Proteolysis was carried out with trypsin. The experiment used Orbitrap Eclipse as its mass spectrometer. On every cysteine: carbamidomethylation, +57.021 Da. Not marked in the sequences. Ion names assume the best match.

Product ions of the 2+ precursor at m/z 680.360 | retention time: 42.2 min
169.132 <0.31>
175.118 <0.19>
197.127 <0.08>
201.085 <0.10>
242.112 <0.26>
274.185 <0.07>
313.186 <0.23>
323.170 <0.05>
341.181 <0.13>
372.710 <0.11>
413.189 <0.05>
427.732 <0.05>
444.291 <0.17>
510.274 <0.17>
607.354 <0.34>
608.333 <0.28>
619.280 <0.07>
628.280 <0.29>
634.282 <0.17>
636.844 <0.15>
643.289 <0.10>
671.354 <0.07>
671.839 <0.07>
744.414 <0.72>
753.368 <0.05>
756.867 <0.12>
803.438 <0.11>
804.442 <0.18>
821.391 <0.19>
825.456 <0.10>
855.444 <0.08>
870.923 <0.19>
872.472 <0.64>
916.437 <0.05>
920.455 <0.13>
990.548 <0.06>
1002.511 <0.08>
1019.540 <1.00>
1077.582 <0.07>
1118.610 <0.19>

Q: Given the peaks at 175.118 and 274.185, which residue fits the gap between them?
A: Observed difference: 99.067. Matching residue: valine (V). Residue mass: 99.068.

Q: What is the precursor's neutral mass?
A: Multiplying (m/z − 1.00728) by 2 gives a neutral mass of 1358.705 Da.

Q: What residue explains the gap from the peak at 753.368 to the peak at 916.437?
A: A residue mass of 163.063, that of tyrosine (Y), matches the observed gap of 163.069.

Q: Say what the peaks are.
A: y1 = 175.118 | y2 = 274.185 | y4 = 444.291 | y5 = 607.354 | y6 = 744.414 | y6(2+) = 372.710 | y7 = 872.472 | y8 = 1019.540 | y8(2+) = 510.274 | y9 = 1118.610 | y10(2+) = 608.333 | y11(2+) = 636.844 | b3 = 242.112 | b4 = 341.181 | b7 = 753.368 | b8 = 916.437 | y7-17 = 855.444 | y8-17 = 1002.511 | b4-18 = 323.170 | a4 = 313.186 | p-18(2+) = 671.354 | p-17(2+) = 671.839 | internal-PV-28 = 169.132 | internal-PV = 197.127 | internal-FQH = 413.189

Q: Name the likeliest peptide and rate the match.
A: SGPVFQHYAVVR (near certain)

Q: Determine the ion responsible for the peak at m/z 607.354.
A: The peak at m/z 607.354 comes from y5, that is, the last 5 residues (YAVVR), charge 1+.

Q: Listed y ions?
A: y1, y2, y4, y5, y6, y7, y8, y9, y10 and y11.

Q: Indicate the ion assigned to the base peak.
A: You are looking at y8 at m/z 1019.540, which corresponds to the last 8 residues (FQHYAVVR), charge 1+.